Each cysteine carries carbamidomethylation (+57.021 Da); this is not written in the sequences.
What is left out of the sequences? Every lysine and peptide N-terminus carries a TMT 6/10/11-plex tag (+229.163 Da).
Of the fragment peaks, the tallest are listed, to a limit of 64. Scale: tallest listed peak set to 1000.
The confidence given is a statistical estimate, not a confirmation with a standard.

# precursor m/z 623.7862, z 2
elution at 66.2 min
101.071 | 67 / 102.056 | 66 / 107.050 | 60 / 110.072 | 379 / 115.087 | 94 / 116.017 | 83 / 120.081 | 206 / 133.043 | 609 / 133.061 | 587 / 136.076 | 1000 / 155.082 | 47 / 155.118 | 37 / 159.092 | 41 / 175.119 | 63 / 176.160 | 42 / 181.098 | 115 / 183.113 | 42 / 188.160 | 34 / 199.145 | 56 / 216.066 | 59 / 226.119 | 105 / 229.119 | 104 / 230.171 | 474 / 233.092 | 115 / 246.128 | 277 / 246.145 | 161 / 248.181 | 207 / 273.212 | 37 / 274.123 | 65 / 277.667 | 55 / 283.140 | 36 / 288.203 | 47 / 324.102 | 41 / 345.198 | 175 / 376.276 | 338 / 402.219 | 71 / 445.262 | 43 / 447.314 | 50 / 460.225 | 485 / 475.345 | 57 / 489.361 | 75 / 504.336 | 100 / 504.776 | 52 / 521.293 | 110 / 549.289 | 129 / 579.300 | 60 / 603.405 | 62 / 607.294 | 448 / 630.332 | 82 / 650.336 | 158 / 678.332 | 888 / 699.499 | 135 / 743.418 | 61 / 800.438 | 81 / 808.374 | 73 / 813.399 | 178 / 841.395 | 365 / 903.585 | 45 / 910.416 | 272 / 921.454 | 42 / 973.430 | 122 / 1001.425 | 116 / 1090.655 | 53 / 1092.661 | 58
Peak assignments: 120.081 [immonium F] | 133.043 [immonium C(cam)] | 133.061 [y1] | 136.076 [immonium Y] | 229.119 [y2-NH3] | 230.171 [tag ion] | 246.128 [CL-CO internal] | 246.145 [y2] | 274.123 [CL internal] | 324.102 [YC internal] | 345.198 [b1] | 460.225 [b2] | 579.300 [a3] | 607.294 [b3] | 650.336 [a4] | 678.332 [b4] | 813.399 [a5] | 841.395 [b5] | 973.430 [a6] | 1001.425 [b6]
Assignment: DDFAYCLN
ID confidence: 0.99
Competing matches: none close
Precursor error: +3.2 ppm
Explained intensity: 63%
Bonds covered: 7 of 7
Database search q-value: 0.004
Protein match: Four and a half LIM domains 2a (FHL2, A0A669CAF9)
Organism: Oreochromis niloticus
Neutral mass: 1245.558 Da
Cleavage: one end was not made by the enzyme

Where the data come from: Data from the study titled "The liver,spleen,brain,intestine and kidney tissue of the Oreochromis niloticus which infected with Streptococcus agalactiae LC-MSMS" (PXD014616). The sample material stems from Oreochromis niloticus niloticus. The sample: fraction: 5. The protease here was trypsin. Instrument: Q Exactive, HCD.